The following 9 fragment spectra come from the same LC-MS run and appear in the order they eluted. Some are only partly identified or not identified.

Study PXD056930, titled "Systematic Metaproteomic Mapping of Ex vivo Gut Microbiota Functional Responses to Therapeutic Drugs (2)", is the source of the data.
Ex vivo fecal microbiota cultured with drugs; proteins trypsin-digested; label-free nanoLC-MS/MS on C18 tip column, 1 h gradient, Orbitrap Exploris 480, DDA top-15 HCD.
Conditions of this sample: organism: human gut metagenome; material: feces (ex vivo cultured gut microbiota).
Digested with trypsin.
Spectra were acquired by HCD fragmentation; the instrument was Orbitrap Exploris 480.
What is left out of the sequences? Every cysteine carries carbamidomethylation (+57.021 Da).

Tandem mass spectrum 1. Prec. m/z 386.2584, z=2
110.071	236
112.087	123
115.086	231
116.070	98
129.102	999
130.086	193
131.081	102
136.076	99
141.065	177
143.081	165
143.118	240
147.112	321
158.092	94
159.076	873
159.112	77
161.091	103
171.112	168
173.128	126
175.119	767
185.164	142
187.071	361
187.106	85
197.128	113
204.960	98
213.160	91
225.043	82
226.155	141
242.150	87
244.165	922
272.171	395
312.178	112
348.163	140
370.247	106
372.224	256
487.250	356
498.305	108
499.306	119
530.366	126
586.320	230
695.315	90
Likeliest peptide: not identified

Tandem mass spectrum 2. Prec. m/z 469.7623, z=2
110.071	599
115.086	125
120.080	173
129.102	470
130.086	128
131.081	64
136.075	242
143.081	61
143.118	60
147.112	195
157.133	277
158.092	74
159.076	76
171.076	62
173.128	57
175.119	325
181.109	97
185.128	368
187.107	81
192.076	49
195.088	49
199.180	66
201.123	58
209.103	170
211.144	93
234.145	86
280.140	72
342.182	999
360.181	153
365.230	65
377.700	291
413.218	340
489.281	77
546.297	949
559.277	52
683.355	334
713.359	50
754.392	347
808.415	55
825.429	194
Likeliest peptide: unidentified

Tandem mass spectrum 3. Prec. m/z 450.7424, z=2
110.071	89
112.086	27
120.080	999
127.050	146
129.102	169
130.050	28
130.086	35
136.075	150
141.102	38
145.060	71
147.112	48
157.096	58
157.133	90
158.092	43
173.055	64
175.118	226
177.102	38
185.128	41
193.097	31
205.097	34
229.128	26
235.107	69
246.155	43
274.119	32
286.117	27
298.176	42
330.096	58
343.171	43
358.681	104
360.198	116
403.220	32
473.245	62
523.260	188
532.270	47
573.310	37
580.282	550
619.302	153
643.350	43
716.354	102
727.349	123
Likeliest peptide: LAPSELDR, 80%
Labelled peaks: 112.086 [imm R-NH3], 157.133 [a2], 158.092 [y1-NH3], 175.118 [y1], 185.128 [b2], 358.681 [y6(2+)], 532.270 [y4], 619.302 [y5], 716.354 [y6]

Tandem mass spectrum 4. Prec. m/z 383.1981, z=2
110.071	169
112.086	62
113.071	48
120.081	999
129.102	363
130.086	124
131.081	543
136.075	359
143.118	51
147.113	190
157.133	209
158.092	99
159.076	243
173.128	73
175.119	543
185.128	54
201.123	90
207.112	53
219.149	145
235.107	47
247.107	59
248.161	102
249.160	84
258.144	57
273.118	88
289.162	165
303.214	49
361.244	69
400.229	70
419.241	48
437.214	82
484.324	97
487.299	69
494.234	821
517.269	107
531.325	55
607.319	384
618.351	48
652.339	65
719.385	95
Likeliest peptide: no confident match

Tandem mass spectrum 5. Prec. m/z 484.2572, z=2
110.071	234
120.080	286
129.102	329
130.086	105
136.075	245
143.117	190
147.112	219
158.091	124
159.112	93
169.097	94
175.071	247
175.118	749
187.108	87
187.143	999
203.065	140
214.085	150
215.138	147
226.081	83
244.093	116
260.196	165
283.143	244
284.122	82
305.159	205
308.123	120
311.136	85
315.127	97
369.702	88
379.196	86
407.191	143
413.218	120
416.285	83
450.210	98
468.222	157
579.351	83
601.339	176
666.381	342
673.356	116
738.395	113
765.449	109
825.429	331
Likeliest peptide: DSVSYGVIK, 98%
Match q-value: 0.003
Labelled peaks: 129.102 [y1-H2O], 130.086 [y1-NH3], 136.075 [imm Y], 147.112 [y1], 175.071 [a2], 203.065 [b2], 260.196 [y2], 284.122 [b3-H2O], 308.123 [SYG internal], 407.191 [VSYG internal], 416.285 [y4], 579.351 [y5], 666.381 [y6], 765.449 [y7]

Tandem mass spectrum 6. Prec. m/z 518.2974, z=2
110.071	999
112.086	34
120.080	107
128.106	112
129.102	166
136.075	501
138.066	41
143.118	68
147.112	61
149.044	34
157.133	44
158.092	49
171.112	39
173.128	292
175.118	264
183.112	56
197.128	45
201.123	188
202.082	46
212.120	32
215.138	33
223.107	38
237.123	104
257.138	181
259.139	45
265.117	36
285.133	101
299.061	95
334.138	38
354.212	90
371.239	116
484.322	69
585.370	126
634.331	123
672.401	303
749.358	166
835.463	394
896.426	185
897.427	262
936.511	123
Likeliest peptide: VTYSTLPVR, 99%
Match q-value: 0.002
Labelled peaks: 112.086 [imm R-NH3], 136.075 [imm Y], 158.092 [y1-NH3], 173.128 [a2], 175.118 [y1], 183.112 [b2-H2O], 197.128 [PV internal], 201.123 [b2], 215.138 [TL internal], 237.123 [TY-CO internal], 265.117 [TY internal], 354.212 [y3-NH3], 371.239 [y3], 484.322 [y4], 585.370 [y5], 672.401 [y6], 835.463 [y7], 936.511 [y8]

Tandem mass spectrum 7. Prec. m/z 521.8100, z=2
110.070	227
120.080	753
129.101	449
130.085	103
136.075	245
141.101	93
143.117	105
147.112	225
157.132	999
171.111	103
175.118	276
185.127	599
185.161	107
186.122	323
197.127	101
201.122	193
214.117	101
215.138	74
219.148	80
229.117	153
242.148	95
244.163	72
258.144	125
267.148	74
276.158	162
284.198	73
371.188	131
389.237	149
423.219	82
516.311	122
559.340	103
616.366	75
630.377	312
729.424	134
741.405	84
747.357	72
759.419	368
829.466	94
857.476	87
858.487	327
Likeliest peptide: ALVEAGLIEK, 99%
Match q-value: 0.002
Labelled peaks: 129.101 [y1-H2O], 130.085 [y1-NH3], 143.117 [GL-CO internal], 147.112 [y1], 157.132 [a2], 171.111 [GL internal], 185.127 [b2], 201.122 [VE-CO internal], 229.117 [VE internal], 242.148 [AGL internal], 258.144 [y2-H2O], 284.198 [b3], 371.188 [EAGL internal], 389.237 [y3], 559.340 [y5], 630.377 [y6], 741.405 [y7-H2O], 759.419 [y7], 858.487 [y8]

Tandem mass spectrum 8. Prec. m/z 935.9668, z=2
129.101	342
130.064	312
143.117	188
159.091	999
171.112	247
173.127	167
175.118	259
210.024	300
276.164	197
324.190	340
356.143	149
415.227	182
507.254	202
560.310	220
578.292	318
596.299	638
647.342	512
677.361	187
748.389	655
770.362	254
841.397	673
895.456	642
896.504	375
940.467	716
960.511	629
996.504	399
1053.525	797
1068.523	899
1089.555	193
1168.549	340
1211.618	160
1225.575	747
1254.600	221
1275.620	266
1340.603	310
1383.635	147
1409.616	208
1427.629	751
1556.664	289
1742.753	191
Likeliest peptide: none found

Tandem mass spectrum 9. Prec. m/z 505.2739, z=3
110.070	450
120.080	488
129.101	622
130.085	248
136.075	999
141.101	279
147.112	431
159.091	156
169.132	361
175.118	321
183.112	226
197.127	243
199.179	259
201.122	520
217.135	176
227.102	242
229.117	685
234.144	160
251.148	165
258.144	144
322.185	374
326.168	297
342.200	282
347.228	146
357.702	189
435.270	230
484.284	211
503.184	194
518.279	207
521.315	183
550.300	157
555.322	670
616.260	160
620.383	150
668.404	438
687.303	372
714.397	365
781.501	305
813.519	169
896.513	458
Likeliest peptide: YSDHIALPVEIEK, 80%
Labelled peaks: 110.070 [imm H], 129.101 [y1-H2O], 130.085 [y1-NH3], 136.075 [imm Y], 147.112 [y1], 258.144 [y2-H2O], 322.185 [HIA internal], 326.168 [PVE internal], 342.200 [VEI internal], 357.702 [y6(2+)], 435.270 [HIAL internal], 503.184 [b4], 518.279 [y4], 687.303 [b6], 714.397 [y6]